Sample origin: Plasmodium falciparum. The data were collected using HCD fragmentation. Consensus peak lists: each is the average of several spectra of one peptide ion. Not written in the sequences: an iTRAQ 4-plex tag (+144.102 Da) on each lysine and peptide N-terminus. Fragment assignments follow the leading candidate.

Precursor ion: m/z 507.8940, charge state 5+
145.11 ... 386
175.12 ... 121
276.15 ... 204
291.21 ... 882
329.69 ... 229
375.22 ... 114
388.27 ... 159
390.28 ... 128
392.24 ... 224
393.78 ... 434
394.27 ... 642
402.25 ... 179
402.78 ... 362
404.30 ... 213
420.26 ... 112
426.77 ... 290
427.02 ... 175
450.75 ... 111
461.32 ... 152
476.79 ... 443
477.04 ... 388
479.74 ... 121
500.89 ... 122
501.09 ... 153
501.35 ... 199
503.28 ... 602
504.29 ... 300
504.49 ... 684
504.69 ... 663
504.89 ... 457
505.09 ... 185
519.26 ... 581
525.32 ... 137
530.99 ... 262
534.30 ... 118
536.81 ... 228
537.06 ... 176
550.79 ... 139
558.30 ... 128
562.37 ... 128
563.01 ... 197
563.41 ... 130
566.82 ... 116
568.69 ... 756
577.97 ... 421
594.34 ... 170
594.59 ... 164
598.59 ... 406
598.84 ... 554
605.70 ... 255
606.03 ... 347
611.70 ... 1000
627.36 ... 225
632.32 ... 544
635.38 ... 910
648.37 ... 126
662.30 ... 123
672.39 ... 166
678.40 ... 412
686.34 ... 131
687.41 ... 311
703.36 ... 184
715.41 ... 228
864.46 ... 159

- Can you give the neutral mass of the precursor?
  2534.434 Da, which is the difference m/z − 1.00728 multiplied by 5.

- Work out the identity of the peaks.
  291.21 y1+ +K | 563.41 y2+ +K | 402.78 y4++ +QL | 530.99 y9+++ | 568.69 y10+++ +L | 611.70 y11+++ +E | 635.38 y12+++ +A | 678.40 y13+++ +E | 276.15 b1+ +M | 375.22 b2+ +V | 503.28 b3+ +Q | 632.32 b4+ +E | 703.36 b5+ +A | 577.97 b12+++ | 394.27 y4-NH3++ | 504.29 parent-H2O^5 | 504.49 parent-NH3^5 | 402.25 internal-EK | 672.39 internal-NREK | 145.11 whole tag | 504.69 parent-NH3^5 iso1 | 504.89 parent-NH3^5 iso2 | 505.09 parent-NH3^5 iso3

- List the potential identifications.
  MVQEAELNREKDQLKK (0.99)

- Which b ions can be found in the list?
  b1, b2, b3, b4, b5 and b12.

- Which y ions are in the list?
  y1, y2, y4, y9, y10, y11, y12 and y13.

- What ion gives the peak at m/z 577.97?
  mz=577.97; ion=b12+++; description=the first 12 residues (MVQEAELNREKD), charge 3+